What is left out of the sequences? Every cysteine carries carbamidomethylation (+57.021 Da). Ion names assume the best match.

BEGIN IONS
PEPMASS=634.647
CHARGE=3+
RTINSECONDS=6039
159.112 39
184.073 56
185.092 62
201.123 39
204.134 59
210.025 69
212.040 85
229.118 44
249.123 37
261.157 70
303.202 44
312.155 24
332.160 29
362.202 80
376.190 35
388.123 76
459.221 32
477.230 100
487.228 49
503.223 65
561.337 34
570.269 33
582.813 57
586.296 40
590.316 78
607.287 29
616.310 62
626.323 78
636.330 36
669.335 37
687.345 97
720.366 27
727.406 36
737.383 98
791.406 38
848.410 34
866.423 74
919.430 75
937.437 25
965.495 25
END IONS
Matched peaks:
201.123  int(VE-CO)
229.118  int(VE)
261.157  y2
362.202  y3
459.221  y4-H2O
477.230  y4
487.228  int(PGFGQ)
586.296  b6
590.316  y5
669.335  b7-H2O
687.345  b7
720.366  y6-NH3
737.383  y6
848.410  y7-H2O
866.423  y7
919.430  b9-H2O
937.437  b9
965.495  y8
Ranked matches:
#1 VPGFGQTYSVEFLDTNK (98%)
Modified residues: none
Formula: C87H128N20O28
Intensity explained: 49%
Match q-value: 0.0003
Neutral mass: 1900.919 Da

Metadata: In terms of species, the sample is from Salmo salar. Sample conditions: material: blood plasma. Enzymatic digestion was performed using trypsin. These spectra were measured on Q Exactive.